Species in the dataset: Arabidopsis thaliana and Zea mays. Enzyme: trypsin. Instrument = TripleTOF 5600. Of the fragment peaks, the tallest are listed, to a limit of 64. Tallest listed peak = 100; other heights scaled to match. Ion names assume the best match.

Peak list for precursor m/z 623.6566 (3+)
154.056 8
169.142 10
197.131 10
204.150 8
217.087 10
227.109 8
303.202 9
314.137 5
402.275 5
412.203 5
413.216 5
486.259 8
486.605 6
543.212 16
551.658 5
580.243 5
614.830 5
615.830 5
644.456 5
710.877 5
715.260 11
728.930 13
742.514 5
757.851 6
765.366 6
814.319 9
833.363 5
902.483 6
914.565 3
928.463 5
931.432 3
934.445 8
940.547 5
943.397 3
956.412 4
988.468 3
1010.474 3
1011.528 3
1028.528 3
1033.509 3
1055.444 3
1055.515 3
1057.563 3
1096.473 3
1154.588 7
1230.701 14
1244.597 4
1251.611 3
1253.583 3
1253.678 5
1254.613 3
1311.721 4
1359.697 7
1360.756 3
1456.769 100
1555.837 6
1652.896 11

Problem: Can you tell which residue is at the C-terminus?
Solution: K, that is, lysine.

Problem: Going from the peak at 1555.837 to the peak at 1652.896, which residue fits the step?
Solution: The separation is 97.059, consistent with proline (P) at residue mass 97.053.

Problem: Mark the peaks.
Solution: {"303.202": "y3", "402.275": "y4", "742.514": "y7", "914.565": "y9", "1230.701": "y12", "615.830": "y12²⁺", "1359.697": "y13", "1456.769": "y14", "1555.837": "y15", "1652.896": "y16", "217.087": "b2", "314.137": "b3", "413.216": "b4", "197.131": "PV internal", "543.212": "PESND internal"}

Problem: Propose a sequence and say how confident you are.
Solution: SEPVPESNDGDVKIVVGK
Match confidence: fairly high

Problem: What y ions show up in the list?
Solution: y3, y4, y7, y9, y12, y13, y14, y15 and y16.

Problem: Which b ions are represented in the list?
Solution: b2, b3 and b4.